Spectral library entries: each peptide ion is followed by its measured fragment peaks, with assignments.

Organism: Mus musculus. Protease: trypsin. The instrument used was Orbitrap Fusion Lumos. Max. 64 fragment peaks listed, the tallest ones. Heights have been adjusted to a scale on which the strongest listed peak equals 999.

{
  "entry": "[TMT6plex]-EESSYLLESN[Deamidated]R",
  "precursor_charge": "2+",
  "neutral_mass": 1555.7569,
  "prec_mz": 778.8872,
  "moz": [136.076, 158.093, 167.093, 169.134, 175.114, 175.119, 178.294, 195.088, 197.129, 230.171, 243.134, 250.130, 255.108, 273.120, 331.219, 338.180, 359.213, 360.152, 363.215, 376.276, 377.178, 391.210, 448.230, 488.256, 488.282, 507.322, 512.095, 519.268, 536.148, 547.292, 556.805, 570.664, 575.289, 604.315, 634.326, 647.356, 661.317, 662.321, 675.353, 703.336, 732.394, 745.385, 797.389, 803.410, 807.378, 825.384, 908.450, 938.468, 1037.497, 1039.500, 1051.553, 1069.519, 1108.529, 1142.543, 1165.546, 1180.578, 1186.738, 1198.566, 1216.000, 1381.633, 1398.642, 1399.635, 1401.650, 1402.650],
  "abundance": [206, 147, 123, 54, 57, 999, 74, 69, 70, 468, 52, 64, 51, 84, 192, 65, 212, 53, 77, 77, 85, 100, 105, 163, 99, 54, 51, 54, 73, 76, 58, 50, 110, 163, 60, 61, 49, 298, 120, 68, 50, 72, 186, 263, 98, 476, 123, 329, 49, 55, 58, 117, 98, 76, 125, 52, 54, 76, 52, 69, 119, 190, 126, 197],
  "ann": ["imm. Y", "y1-NH3", "", "", "", "y1", "", "", "", "intact tag", "int. LE", "", "", "y2-NH3", "a1", "", "b1", "y3-NH3", "", "", "y3", "", "y7^2+", "b2", "", "", "", "", "", "a3", "", "", "b3", "", "a4", "", "", "b4", "", "", "y6", "", "a5", "", "b5-H2O", "b5", "", "b6", "", "", "b7", "y9", "", "", "", "", "", "y10", "", "", "", "", "", ""]
}
Probability: 0.99

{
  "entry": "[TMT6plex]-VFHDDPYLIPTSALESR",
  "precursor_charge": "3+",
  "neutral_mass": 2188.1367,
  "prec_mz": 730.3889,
  "moz": [120.081, 136.076, 155.082, 158.093, 159.092, 169.134, 171.113, 175.119, 196.061, 197.129, 199.108, 213.087, 217.082, 230.171, 233.129, 245.077, 248.181, 261.124, 262.151, 268.130, 286.140, 293.190, 301.244, 307.187, 328.708, 329.239, 339.167, 357.178, 359.120, 364.701, 368.121, 374.208, 376.276, 400.276, 413.208, 421.712, 422.214, 464.271, 470.740, 476.308, 477.323, 515.189, 523.345, 538.275, 547.344, 552.272, 575.315, 578.371, 613.366, 662.348, 670.413, 710.409, 711.412, 728.393, 763.395, 807.472, 825.409, 842.435, 843.420, 860.447, 973.531, 1075.542, 1086.613, 1103.536],
  "abundance": [68, 135, 26, 25, 48, 33, 39, 88, 41, 28, 33, 28, 27, 240, 174, 45, 135, 85, 121, 43, 27, 45, 50, 69, 32, 94, 31, 57, 37, 124, 25, 30, 128, 38, 98, 35, 999, 31, 266, 172, 27, 26, 73, 196, 52, 58, 29, 31, 55, 77, 96, 36, 44, 101, 86, 54, 25, 65, 392, 513, 83, 34, 40, 38],
  "ann": ["imm. F", "imm. Y", "", "y1-NH3", "", "", "int. PT-CO", "y1", "", "", "int. PT", "int. DP", "int. ES", "intact tag", "int. PY-CO", "", "", "int. PY", "y2", "int. PTS-H2O", "int. PTS", "", "a1", "b3^2+", "", "b1", "", "int. PTSA", "", "b4^2+", "int. HDD", "int. PYL", "", "", "b5-H2O^2+", "", "b5^2+", "", "b6^2+", "b2", "", "int. FHDD", "", "", "", "b7^2+", "y5", "", "b3", "y6", "", "", "", "b4", "y7", "", "b5-H2O", "y8-H2O", "b5", "y8", "y9", "a7", "y10", "b7"]
}
Probability: 0.99

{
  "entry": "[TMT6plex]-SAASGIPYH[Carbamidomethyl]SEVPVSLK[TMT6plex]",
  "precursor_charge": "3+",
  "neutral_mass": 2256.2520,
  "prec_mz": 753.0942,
  "moz": [167.093, 173.150, 175.119, 197.129, 203.122, 227.103, 230.171, 248.181, 282.120, 298.140, 317.203, 345.198, 376.277, 388.241, 429.267, 444.267, 459.278, 473.330, 489.361, 527.948, 530.351, 539.341, 546.309, 546.382, 560.299, 571.812, 576.393, 585.321, 585.810, 603.331, 615.329, 618.331, 620.322, 629.326, 643.435, 657.415, 669.875, 674.441, 684.844, 688.421, 693.847, 716.415, 717.405, 726.897, 772.515, 773.436, 777.421, 791.419, 805.408, 818.448, 846.442, 871.582, 890.472, 904.466, 918.492, 919.480, 939.984, 948.536, 959.526, 976.531, 1014.004, 1031.579, 1072.611, 1087.656],
  "abundance": [999, 69, 75, 77, 116, 75, 930, 674, 113, 108, 109, 79, 870, 77, 77, 90, 102, 267, 223, 80, 440, 67, 101, 369, 181, 117, 264, 65, 165, 559, 75, 154, 88, 99, 233, 97, 69, 145, 122, 258, 69, 666, 161, 95, 669, 96, 138, 470, 120, 65, 575, 82, 80, 289, 152, 66, 152, 97, 265, 294, 70, 95, 92, 82],
  "ann": ["", "", "", "", "", "", "intact tag", "", "", "", "b1", "", "y1", "b2", "", "", "b3", "", "y2", "", "", "", "b4", "", "", "", "y3", "b5-H2O", "b9^2+", "b5", "", "", "b10-H2O^2+", "b10^2+", "", "", "", "", "b11-H2O^2+", "a6", "b11^2+", "b6", "", "", "y5", "", "", "", "", "", "", "y6", "", "", "", "", "", "a8", "", "b8", "", "", "", "y8"]
}
Probability: 0.90

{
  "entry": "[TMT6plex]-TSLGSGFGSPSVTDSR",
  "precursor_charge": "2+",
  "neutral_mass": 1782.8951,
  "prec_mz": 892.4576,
  "moz": [120.081, 136.076, 158.093, 167.082, 173.150, 175.119, 175.157, 176.160, 185.093, 186.153, 188.160, 230.171, 244.141, 245.125, 248.181, 262.141, 262.151, 287.192, 303.224, 331.219, 362.207, 376.276, 390.202, 390.256, 418.251, 461.200, 461.276, 463.309, 489.270, 500.236, 503.340, 531.335, 532.313, 588.356, 591.368, 604.297, 647.393, 662.406, 675.391, 717.381, 732.410, 761.381, 790.464, 851.484, 852.450, 879.478, 880.445, 904.506, 905.431, 936.498, 994.487, 995.541, 1023.530, 1109.526, 1122.548, 1180.645, 1193.578, 1196.552, 1253.578, 1366.659, 1453.687, 1608.768, 1626.784, 1629.795],
  "abundance": [94, 39, 71, 44, 50, 157, 59, 87, 78, 46, 81, 880, 56, 122, 107, 49, 999, 79, 130, 167, 145, 181, 330, 83, 237, 47, 47, 125, 70, 54, 66, 125, 54, 69, 104, 649, 44, 82, 65, 208, 176, 83, 45, 92, 47, 90, 113, 64, 77, 89, 132, 64, 155, 69, 53, 48, 39, 44, 76, 43, 70, 51, 96, 68],
  "ann": ["imm. F", "", "y1-NH3", "int. SP-H2O", "", "y1", "", "", "int. SP", "", "", "intact tag", "y2-H2O", "y2-NH3", "", "", "y2", "", "a1", "b1", "", "", "", "a2", "b2", "y4-NH3", "", "", "", "int. PSVTD", "a3", "b3", "", "b4", "", "", "a5", "", "b5", "", "b6", "y7", "", "a7", "", "b7", "", "", "y9", "b8", "", "a9", "b9", "y11", "", "", "", "y12", "y13", "y14", "y15", "", "", ""]
}
Probability: 0.99

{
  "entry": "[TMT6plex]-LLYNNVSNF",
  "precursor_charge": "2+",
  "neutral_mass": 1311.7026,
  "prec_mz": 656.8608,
  "moz": [120.081, 136.076, 157.061, 166.087, 167.046, 174.088, 175.087, 175.119, 184.072, 185.056, 186.124, 200.071, 200.103, 202.083, 212.067, 221.093, 229.094, 230.171, 234.124, 245.093, 246.077, 248.181, 263.103, 266.114, 278.114, 280.130, 304.130, 315.260, 343.255, 366.735, 375.131, 385.241, 399.238, 415.735, 424.249, 428.344, 449.762, 455.336, 456.339, 463.760, 500.273, 514.284, 528.281, 578.805, 591.409, 592.803, 619.404, 636.430, 642.337, 688.425, 705.452, 732.456, 733.447, 735.370, 735.871, 750.473, 802.469, 819.495, 830.463, 847.489, 918.563, 946.558, 1015.580, 1148.618],
  "abundance": [364, 325, 71, 96, 31, 32, 43, 35, 31, 56, 30, 98, 30, 173, 40, 93, 53, 270, 35, 40, 157, 283, 107, 36, 41, 56, 123, 155, 536, 28, 49, 37, 28, 46, 25, 89, 24, 26, 999, 51, 26, 26, 79, 41, 98, 152, 566, 41, 39, 24, 112, 30, 813, 122, 142, 29, 78, 263, 92, 778, 59, 63, 27, 24],
  "ann": ["imm. F", "imm. Y", "", "y1", "", "int. SN-CO", "", "", "int. SN-H2O", "", "", "", "", "int. SN", "", "", "int. NN", "intact tag", "", "", "", "", "y2-NH3", "", "int. YN", "y2", "", "a1", "b1", "", "", "", "", "", "", "a2", "", "", "b2", "", "", "", "", "", "a3", "", "b3", "", "", "", "a4", "", "b4", "", "", "", "", "a5", "b5-NH3", "b5", "a6", "b6", "b7-H2O", ""]
}
Probability: 0.99